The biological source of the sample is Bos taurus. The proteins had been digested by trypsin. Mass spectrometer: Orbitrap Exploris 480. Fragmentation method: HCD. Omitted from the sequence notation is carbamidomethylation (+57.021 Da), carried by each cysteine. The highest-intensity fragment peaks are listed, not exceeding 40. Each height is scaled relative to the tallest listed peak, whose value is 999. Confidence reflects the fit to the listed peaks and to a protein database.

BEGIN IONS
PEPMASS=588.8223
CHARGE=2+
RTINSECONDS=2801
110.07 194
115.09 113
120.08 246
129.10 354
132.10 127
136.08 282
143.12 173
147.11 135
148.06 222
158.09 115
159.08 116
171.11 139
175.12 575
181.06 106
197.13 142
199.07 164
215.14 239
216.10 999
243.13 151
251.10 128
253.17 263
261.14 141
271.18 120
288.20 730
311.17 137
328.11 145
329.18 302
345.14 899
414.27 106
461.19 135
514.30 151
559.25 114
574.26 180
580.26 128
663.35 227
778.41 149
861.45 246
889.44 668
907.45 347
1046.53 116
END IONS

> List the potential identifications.
IRETYPELR (confidence 99%)

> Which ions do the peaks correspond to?
- 175.12: y1
- 288.20: y2
- 514.30: y4
- 778.41: y6
- 907.45: y7
- 663.35: b5
- 889.44: b7
- 158.09: y1-NH3
- 271.18: y2-NH3
- 1046.53: y8-NH3
- 253.17: b2-NH3
- 861.45: a7
- 136.08: immonium Y

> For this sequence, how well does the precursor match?
The calculated m/z equals 588.8222; accordingly, the error equals +0.1 ppm.

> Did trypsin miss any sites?
1 skipped, after R2.